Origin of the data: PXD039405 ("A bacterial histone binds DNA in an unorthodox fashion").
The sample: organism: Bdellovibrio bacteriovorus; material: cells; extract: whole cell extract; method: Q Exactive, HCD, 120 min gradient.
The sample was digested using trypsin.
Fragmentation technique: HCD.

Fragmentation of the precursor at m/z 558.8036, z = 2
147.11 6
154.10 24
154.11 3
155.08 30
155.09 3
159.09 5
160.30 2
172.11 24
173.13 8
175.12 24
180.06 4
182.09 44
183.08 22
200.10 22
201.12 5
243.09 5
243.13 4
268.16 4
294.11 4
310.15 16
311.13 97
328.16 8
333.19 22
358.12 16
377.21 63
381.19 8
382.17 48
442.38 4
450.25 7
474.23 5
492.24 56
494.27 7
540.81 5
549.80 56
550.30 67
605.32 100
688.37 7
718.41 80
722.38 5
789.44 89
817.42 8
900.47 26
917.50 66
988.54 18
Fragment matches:
- 175.12: y1 +R
- 377.21: y3 +TT
- 492.24: y4 +D
- 605.32: y5 +L
- 718.41: y6 +L
- 789.44: y7 +A
- 917.50: y8 +Q
- 988.54: y9 +A
- 200.10: b2 +QA
- 328.16: b3 +Q
- 474.23: y4-H2O
- 900.47: y8-NH3
- 450.25: y8-H2O^2
- 182.09: b2-H2O
- 183.08: b2-NH3
- 310.15: b3-H2O
- 311.13: b3-NH3
- 381.19: b4-H2O
- 382.17: b4-NH3
- 494.27: b5-H2O
- 722.38: b7-H2O
- 172.11: a2
- 549.80: prec-H2O^2
- 550.30: prec-H2O^2 13C
Candidate: QAQALLDTTR (secure, 99%)
Formula: C46H81N15O17
Theoretical neutral mass: 1115.5935 Da
Precursor error: -0.8 ppm
Explained intensity: 85%
From protein: Lipoprotein ABC transporter permease (B9G79_03545, A0A1Z3N5F9)
Protein's organism: Bdellovibrio bacteriovorus